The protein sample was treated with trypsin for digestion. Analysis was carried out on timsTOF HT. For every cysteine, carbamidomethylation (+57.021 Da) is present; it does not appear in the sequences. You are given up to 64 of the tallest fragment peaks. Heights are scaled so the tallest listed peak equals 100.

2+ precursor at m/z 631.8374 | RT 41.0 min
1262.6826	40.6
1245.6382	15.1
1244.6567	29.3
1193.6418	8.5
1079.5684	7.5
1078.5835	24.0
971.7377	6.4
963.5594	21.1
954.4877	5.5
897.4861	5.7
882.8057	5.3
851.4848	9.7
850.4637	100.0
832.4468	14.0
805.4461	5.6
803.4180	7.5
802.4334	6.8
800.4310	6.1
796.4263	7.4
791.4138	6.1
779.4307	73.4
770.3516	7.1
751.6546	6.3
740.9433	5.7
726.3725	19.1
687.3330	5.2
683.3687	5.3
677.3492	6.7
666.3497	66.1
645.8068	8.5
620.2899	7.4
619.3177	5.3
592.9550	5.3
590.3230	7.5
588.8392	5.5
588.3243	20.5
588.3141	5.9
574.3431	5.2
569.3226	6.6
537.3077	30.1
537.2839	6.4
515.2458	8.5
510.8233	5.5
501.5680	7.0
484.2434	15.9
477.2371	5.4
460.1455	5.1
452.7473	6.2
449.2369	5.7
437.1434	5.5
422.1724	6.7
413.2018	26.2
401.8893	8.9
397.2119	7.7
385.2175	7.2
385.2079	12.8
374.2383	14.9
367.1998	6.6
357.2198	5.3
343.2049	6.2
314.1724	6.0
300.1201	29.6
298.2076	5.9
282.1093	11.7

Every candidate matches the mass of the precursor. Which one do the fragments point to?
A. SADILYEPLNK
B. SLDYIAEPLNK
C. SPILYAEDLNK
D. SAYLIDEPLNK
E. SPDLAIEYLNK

The peptide is SPDLAIEYLNK (E). Matching the b and y ions to the spectrum gives 2 for A, 2 for B, 3 for C, 2 for D and 12 for E.

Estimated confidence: secure, 99%
Fragment annotation:
ion	m/z
b3-H2O	282.11
b3	300.12
internal-AIE	314.17
y3-NH3	357.22
y3	374.24
a4	385.21
internal-PDLA	397.21
b4	413.20
internal-AIEY	477.24
b5	484.24
y4	537.31
y10++	588.31
y5	666.35
b7	726.37
y6	779.43
y7-H2O	832.45
y7	850.46
y8	963.56
y9	1078.58